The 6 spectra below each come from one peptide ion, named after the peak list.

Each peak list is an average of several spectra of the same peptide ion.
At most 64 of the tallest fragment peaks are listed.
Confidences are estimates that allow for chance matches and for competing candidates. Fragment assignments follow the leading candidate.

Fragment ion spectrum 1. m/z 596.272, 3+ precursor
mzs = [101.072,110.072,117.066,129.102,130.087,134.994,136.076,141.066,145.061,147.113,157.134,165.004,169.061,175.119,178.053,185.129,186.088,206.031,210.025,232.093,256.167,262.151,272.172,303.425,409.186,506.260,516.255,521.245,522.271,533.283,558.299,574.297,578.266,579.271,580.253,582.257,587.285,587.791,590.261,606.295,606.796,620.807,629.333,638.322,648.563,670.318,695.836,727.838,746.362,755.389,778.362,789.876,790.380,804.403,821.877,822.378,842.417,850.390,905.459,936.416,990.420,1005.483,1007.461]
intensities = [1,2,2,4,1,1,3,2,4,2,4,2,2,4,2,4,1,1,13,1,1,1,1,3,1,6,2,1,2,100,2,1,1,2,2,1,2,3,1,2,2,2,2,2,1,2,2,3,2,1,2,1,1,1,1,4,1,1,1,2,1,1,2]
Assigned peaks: 147.113 y1 | 521.245 y8^2 | 606.295 y10^2 | 727.838 y12^2 | 778.362 y13^2 | 821.877 y14^2 | 850.390 y15^2 | 145.061 b2 | 232.093 b3 | 129.102 y1-18 | 130.087 y1-17 | 574.297 y10-64^2 | 695.836 y12-64^2 | 746.362 y13-64^2 | 789.876 y14-64^2 | 117.066 a2 | 101.072 immonium Q | 606.796 y10^2 13C | 790.380 y14-64^2 13C
Putative peptide: SGSTDQAVRDQFNSM(+15.99)K
Reliability: 90%
Alternatives: none found
Molecular formula: C71H115N23O29S | Source protein: Cytochrome bd-I ubiquinol oxidase subunit 1 (cydA, P0ABJ9)

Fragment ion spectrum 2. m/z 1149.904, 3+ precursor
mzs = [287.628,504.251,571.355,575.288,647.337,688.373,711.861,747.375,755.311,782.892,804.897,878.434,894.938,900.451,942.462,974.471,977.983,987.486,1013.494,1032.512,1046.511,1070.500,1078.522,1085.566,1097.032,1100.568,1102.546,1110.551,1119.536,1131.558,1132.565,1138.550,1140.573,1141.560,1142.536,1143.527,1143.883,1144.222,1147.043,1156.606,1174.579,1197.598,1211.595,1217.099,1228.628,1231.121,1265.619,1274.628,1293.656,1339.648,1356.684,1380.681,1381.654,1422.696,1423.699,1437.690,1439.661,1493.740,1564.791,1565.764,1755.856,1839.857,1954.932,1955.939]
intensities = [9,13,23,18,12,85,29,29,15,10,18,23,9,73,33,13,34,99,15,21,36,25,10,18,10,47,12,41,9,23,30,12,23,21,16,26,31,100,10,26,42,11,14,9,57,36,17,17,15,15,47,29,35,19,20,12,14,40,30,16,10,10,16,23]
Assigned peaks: 504.251 y4 | 575.288 y5 | 688.373 y6 | 900.451 y8 | 987.486 y9 | 1100.568 y10 | 1228.628 y11 | 1356.684 y12 | 1493.740 y13 | 747.375 y13^2 | 1564.791 y14 | 782.892 y14^2 | 1013.494 y17^2 | 571.355 b5 | 1085.566 b10 | 1156.606 b11 | 1293.656 b12 | 647.337 b12^2 | 1422.696 b13 | 711.861 b13^2 | 804.897 b14^2 | 1755.856 b15 | 878.434 b15^2 | 942.462 b16^2 | 1954.932 b17 | 977.983 b17^2 | 1046.511 b18^2 | 1110.551 b19^2 | 1174.579 b20^2 | 1231.121 b21^2 | 1274.628 b22^2 | 1380.681 b24^2 | 1211.595 y11-17 | 1339.648 y12-17 | 1381.654 y24-18^2 | 1265.619 b22-18^2 | 1143.883 prec-18^3 | 1144.222 prec-17^3 | 1423.699 b13 13C | 1955.939 b17 13C
Putative peptide: RLSLTPMGTQAHEWFQAHQQISPDLANSQR
Reliability: 99%
Alternatives: none found
Molecular formula: C149H231N47O46S | Source protein: Nicotinate phosphoribosyltransferase (pncB, P18133)

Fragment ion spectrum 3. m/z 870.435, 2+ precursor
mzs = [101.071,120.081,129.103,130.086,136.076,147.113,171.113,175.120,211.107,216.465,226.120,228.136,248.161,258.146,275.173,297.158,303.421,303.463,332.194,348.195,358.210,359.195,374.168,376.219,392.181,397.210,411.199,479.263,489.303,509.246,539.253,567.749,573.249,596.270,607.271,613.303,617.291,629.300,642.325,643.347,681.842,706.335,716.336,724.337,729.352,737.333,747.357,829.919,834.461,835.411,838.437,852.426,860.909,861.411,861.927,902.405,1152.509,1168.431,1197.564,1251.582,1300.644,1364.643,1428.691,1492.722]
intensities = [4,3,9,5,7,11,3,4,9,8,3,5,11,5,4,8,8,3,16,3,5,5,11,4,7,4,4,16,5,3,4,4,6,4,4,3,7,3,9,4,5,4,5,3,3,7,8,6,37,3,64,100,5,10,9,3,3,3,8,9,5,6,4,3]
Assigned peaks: 147.113 y1 | 248.161 y2 | 376.219 y3 | 489.303 y4 | 838.437 y7 | 573.249 b5 | 902.405 b8 | 1152.509 b10 | 1251.582 b11 | 1364.643 b12 | 1492.722 b13 | 129.103 y1-18 | 130.086 y1-17 | 358.210 y3-18 | 359.195 y3-17 | 509.246 b5-64 | 567.749 b10-18^2 | 617.291 b11-18^2 | 1300.644 b12-64 | 861.411 prec-18^2 | 861.927 prec-17^2 | 101.071 immonium Q | 136.076 immonium Y
Putative peptide: RM(+15.99)PGDLSEYSVIQTK
Reliability: 99%
Alternatives: none found
Molecular formula: C74H122N20O26S | Source protein: UTP--glucose-1-phosphate uridylyltransferase (galF, P0AAB6)

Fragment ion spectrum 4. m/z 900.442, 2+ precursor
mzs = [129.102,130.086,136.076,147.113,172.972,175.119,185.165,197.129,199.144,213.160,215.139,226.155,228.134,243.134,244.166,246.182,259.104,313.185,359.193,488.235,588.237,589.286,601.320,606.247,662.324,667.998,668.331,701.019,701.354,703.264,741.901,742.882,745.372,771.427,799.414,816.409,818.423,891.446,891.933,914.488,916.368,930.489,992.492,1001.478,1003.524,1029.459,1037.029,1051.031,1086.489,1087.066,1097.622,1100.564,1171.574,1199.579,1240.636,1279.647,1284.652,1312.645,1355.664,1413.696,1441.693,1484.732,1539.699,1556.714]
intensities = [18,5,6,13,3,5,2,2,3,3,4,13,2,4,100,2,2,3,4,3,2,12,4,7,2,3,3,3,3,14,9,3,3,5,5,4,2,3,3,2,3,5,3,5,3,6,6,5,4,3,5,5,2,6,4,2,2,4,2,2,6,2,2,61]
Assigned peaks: 147.113 y1 | 244.166 y2 | 359.193 y3 | 488.235 y4 | 601.320 y5 | 771.427 y7 | 1097.622 y10 | 741.901 y13^2 | 799.414 y14^2 | 588.237 b5 | 703.264 b6 | 916.368 b8 | 1029.459 b9 | 1086.489 b10 | 1312.645 b12 | 1441.693 b13 | 1556.714 b14 | 129.102 y1-18 | 130.086 y1-17 | 226.155 y2-18 | 1539.699 b14-17 | 1001.478 a9 | 1284.652 a12 | 1413.696 a13 | 891.933 prec-17^2 | 185.165 internal VI-28 | 213.160 internal VI | 215.139 internal LE-28 | 243.134 internal LE
Putative peptide: SDDNRN(+0.98)NVIGLLEDPK
Reliability: 98%
Alternatives: none found
Molecular formula: C74H122N22O30 | Source protein: Tryptophan--tRNA ligase (trpS, P00954)

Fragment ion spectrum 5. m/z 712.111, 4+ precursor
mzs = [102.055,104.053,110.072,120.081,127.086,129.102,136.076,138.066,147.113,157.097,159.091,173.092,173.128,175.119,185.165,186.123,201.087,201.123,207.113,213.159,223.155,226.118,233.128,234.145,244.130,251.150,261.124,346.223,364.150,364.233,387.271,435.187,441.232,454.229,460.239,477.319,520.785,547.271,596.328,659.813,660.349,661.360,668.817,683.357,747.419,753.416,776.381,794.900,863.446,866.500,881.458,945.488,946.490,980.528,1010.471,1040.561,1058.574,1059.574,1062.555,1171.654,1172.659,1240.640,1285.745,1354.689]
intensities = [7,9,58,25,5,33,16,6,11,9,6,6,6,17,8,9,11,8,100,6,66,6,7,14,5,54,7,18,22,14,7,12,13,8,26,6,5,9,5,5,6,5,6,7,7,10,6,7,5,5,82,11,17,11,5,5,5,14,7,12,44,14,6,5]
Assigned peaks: 175.119 y1 | 596.328 y5 | 683.357 y6 | 881.458 y8 | 441.232 y8^2 | 980.528 y9 | 1240.640 y11 | 794.900 y14^2 | 1062.555 y19^2 | 364.150 b3 | 435.187 b4 | 1354.689 b13 | 207.113 a2 | 129.102 internal GV-28 | 157.097 internal GV | 173.092 internal EA-28 | 173.128 internal SL-28 | 185.165 internal LV-28 | 201.087 internal EA | 201.123 internal SL | 213.159 internal LV | 226.118 internal GVS-18 | 233.128 internal PY-28 | 244.130 internal GVS | 261.124 internal PY | 102.055 immonium E | 104.053 immonium M | 110.072 immonium H | 120.081 immonium F | 136.076 immonium Y
Putative peptide: SFEAMGVSLVVHPHNPYVPTSHANVR
Reliability: 90%
Alternatives: none found
Molecular formula: C127H193N37O36S | Source protein: Oxygen-dependent coproporphyrinogen-III oxidase (hemF, P36553)

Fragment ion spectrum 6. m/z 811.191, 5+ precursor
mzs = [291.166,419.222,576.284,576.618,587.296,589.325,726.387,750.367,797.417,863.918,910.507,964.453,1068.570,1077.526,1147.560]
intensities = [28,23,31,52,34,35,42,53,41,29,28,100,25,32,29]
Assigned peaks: 291.166 y3 | 419.222 y4 | 589.325 y6 | 726.387 y7 | 797.417 y8 | 910.507 y9 | 1068.570 y11 | 863.918 y17^2 | 576.284 y17^3 | 587.296 b5 | 750.367 b6 | 964.453 b8 | 1077.526 b9 | 576.618 y17^3 13C
Putative peptide: RMGLEYVDIFYSHRVDENTPMEETASALAHAVQSGK
Reliability: 90%
Alternatives: none found
Molecular formula: C175H271N49O58S2 | Source protein: L-glyceraldehyde 3-phosphate reductase (gpr, Q46851)

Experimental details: Organism(s): Escherichia coli. Fragmentation technique: HCD.